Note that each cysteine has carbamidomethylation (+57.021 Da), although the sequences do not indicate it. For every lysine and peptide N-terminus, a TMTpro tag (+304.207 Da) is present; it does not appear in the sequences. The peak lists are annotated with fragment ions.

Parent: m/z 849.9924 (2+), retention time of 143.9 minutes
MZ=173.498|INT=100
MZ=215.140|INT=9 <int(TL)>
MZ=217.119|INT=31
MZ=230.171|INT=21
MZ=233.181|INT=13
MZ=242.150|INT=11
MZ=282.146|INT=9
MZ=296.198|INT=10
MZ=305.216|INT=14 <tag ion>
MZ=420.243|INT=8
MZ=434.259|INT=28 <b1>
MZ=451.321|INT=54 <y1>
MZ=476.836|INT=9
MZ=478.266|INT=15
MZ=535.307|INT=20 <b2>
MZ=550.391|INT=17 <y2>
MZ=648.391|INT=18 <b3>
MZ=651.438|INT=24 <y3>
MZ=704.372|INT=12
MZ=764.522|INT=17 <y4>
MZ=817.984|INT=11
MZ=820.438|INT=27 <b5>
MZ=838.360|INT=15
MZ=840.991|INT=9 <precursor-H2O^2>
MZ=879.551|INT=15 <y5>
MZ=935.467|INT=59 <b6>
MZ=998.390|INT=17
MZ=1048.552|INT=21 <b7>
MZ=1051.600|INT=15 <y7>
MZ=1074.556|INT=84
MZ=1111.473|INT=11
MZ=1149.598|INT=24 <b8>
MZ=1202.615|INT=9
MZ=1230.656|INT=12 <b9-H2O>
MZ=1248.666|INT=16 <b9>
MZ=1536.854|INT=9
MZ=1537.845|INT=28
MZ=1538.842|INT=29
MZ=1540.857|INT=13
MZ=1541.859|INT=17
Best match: ETLGDDITVK, 99%
Modifications: only the fixed ones | Chemical formula: C62[13C]14H129N13[15N]4O25 | Monoisotopic mass: 1697.9697 Da | Share of listed intensity explained: 45% | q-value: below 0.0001 | From protein: Signal peptide peptidase-like 2A (Sppl2a, Q9JJF9) | Location: 153-162 | Species: Mus musculus

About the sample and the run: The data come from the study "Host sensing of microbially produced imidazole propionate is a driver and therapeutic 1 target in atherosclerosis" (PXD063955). The origin of the sample is Mus musculus. The proteins underwent trypsin digestion. MS instrument: Orbitrap Fusion | fragmentation: HCD.